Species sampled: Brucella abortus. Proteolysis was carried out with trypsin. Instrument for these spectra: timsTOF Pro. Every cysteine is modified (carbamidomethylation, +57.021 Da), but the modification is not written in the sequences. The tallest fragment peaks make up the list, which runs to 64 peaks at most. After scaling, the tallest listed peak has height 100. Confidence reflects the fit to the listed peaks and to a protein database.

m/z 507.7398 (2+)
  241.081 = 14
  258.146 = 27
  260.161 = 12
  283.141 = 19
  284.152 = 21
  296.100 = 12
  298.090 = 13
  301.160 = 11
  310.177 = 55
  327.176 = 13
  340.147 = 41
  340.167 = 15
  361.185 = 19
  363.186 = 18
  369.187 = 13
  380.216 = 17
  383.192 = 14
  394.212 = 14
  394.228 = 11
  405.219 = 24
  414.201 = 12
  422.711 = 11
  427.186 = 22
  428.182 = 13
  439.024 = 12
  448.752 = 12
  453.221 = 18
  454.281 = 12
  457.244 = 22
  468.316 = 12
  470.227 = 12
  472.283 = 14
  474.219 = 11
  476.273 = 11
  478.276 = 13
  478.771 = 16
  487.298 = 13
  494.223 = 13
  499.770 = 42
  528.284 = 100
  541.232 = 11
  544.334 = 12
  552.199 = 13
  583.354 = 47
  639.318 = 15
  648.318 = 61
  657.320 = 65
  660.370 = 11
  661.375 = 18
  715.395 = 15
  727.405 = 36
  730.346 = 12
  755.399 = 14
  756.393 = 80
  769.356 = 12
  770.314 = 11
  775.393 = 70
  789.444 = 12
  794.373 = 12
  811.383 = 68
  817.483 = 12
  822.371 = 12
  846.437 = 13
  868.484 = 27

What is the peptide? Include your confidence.
1. EEVEAFYK (strong)

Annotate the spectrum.
528.284 → y(4)
756.393 → y(6)
657.320 → y(5)
310.177 → y(2)
340.147 → b(3)-H2O
457.244 → y(3)
639.318 → y(5)-H2O
241.081 → b(2)-H2O
Probable co-eluting peptide: GFYGDISEK (2+), giving y(3) 363.186, y(4) 476.273, y(6) 648.318, y(7) 811.383